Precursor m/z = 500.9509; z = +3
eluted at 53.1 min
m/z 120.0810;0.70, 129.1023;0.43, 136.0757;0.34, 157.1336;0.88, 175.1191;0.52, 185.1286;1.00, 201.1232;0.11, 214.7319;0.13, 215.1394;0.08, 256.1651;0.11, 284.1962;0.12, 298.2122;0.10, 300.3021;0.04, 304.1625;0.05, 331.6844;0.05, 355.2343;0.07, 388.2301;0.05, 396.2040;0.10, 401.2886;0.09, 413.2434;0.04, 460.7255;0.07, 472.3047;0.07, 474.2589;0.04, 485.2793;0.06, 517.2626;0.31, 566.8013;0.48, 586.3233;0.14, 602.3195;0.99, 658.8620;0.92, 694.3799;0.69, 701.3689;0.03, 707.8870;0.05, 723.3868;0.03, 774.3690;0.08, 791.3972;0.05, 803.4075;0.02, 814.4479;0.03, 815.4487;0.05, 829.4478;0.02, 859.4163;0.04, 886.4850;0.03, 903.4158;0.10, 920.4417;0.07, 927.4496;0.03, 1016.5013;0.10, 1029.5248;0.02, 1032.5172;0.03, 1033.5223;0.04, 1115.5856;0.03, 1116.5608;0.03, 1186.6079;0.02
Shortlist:
1. IAIAVLEETTRER [firm, 99%]
Modified residues: none | Elemental formula: C64H113N19O22 | Calculated monoisotopic mass: 1499.8308 Da | Matched intensity: 71% | Bonds covered: 10 of 12 | From protein: E3 SUMO-protein ligase RanBP2 (Ranbp2, Q9ERU9) | Location: 2304-2316 | Protein's organism: Mus musculus | Neutral mass: 1499.831 Da
Peak assignments: {"a2": 157.1336, "y1": 175.1191, "b2": 185.1286, "AIA internal": 256.1651, "IAV internal": 284.1962, "b3": 298.2122, "y2": 304.1625, "y5^2": 331.6844, "AIAV internal": 355.2343, "y6^2": 396.2040, "y7^2": 460.7255, "y8^2": 517.2626, "y9^2": 566.8013, "y10^2": 602.3195, "y11^2": 658.8620, "y12^2": 694.3799, "y6-NH3": 774.3690, "y6": 791.3972, "y7-NH3": 903.4158, "y7": 920.4417, "y8-NH3": 1016.5013, "y8": 1033.5223, "y10-NH3": 1186.6079}

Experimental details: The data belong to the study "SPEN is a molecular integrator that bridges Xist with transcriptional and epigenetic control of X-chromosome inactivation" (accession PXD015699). This sample is of Mus musculus origin. Conditions of this sample: material: nuclear extract; extract: GFP-trap immunoprecipitate. The digesting enzyme was trypsin. The instrument in this experiment was Q Exactive HF-X; ions were fragmented by HCD.